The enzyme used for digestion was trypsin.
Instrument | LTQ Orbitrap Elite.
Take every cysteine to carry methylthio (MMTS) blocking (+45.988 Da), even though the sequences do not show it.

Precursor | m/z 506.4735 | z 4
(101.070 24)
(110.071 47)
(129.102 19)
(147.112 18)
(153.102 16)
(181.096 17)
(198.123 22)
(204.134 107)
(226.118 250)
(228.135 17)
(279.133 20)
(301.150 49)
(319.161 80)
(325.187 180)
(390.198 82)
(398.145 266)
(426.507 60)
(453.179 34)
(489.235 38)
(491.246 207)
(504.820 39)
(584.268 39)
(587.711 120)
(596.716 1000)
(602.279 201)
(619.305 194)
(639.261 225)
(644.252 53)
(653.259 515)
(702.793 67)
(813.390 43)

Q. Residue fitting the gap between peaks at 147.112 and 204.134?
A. The gap amounts to 57.022; the matching residue is glycine (G) at residue mass 57.021.

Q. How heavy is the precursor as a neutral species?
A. Taking the proton mass 1.00728 off the m/z and then multiplying by 4 gives 2021.865 Da.

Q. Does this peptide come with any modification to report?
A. Negative.

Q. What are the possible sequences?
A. HSCSHVAHGDDLVQTADGK, high

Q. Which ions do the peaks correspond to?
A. {"imm(Q)": 101.07, "imm(H)": 110.07, "y1-H2O": 129.10, "y1": 147.11, "y2": 204.13, "VQ internal": 228.14, "y3-H2O": 301.15, "y3": 319.16, "y4": 390.20, "b11+++": 398.15, "b8++": 453.18, "y5": 491.25, "b11-H2O++": 587.71, "b11++": 596.72, "y6-NH3": 602.28, "y6": 619.31, "b12-H2O++": 644.25, "b12++": 653.26, "b13++": 702.79}